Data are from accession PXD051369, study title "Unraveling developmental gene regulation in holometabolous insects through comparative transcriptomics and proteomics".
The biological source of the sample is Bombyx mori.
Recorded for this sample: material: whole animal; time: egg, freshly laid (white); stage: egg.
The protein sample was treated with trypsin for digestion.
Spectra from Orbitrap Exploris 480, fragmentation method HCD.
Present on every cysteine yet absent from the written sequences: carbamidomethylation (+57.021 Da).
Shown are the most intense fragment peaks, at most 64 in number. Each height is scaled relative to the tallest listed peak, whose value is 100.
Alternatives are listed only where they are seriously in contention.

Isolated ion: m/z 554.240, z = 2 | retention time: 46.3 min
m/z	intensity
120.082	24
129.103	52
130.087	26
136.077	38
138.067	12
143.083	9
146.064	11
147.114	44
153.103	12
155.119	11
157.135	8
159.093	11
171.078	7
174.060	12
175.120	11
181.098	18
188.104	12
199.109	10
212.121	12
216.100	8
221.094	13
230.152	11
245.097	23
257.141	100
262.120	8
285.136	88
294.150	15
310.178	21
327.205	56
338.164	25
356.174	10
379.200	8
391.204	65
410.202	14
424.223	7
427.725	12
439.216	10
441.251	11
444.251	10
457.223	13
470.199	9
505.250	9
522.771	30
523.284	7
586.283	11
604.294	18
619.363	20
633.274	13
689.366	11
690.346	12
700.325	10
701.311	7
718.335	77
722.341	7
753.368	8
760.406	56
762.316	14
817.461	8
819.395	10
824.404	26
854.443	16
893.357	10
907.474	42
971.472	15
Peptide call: (+42.01)-MDPHDHWK
Confidence: 0.90
Intensity explained: 14%; Protein match: Uncharacterized protein (101746622, A0A8R2AKZ3); Residues: 1-8; Organism: Bombyx mori; Measured neutral mass: 1106.465 Da; Stretches of unproven order: H4-W7
Annotated peaks: y(1)-H2O at 129.10, y(1) at 147.11, y(1)-NH3 at 130.09, y(6)²⁺ at 410.20, b(1) at 174.06, imm(W) at 159.09, a(1) at 146.06, y(6) at 819.40, y(5) at 722.34
Looks chimeric with: HFATFNPM(+15.99)K, 2+, precursor 554.77. Ions: b(2) at 285.14, y(2) at 294.15, b(3) at 356.17, y(3) at 391.20, b(4) at 457.22, y(4) at 505.25, b(5) at 604.29, b(6) at 718.34, y(6) at 753.37, y(7) at 824.40, y(8) at 971.47